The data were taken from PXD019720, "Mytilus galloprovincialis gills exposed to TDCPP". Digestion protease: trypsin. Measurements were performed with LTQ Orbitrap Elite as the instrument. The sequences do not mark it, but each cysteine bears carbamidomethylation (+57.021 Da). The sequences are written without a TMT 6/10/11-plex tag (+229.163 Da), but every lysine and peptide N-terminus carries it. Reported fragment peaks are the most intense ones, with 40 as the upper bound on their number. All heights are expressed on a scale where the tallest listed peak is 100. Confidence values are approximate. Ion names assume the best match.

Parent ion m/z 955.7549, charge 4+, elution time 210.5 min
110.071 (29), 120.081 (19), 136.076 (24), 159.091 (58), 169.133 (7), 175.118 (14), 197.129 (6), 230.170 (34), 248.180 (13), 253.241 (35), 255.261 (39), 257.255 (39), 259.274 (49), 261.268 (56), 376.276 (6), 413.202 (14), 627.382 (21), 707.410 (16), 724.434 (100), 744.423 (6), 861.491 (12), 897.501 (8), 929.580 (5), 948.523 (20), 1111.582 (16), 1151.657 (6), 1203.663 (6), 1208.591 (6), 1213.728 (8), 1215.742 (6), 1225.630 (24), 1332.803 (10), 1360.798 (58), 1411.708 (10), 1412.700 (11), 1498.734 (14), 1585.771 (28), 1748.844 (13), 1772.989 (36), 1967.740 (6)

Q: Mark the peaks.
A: 175.12 (y1), 627.38 (y5), 724.43 (y6), 861.49 (y7), 948.52 (y8), 1111.58 (y9), 1225.63 (y10), 1411.71 (y11), 1498.73 (y12), 1585.77 (y13), 1748.84 (y14), 929.58 (b4), 1213.73 (b7), 1360.80 (b8), 1772.99 (b12), 707.41 (y6-17), 1332.80 (a8), 169.13 (PV-28 internal), 197.13 (PV internal), 413.20 (PVTD internal), 110.07 (immonium H), 120.08 (immonium F), 136.08 (immonium Y), 159.09 (immonium W), 230.17 (cleaved tag), 1412.70 (y11 isotope)

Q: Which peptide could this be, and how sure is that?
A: LNKDNLGFPVTDWLYSSWNYSHPPLLER
Posterior probability: 0.99

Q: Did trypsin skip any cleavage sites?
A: 1 altogether: after K3.

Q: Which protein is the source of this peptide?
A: CAAX prenyl protease (MGAL_10B018540, A0A8B6HNI8), residues 393 to 420.

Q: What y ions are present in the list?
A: y1, y5, y6, y7, y8, y9, y10, y11, y12, y13 and y14.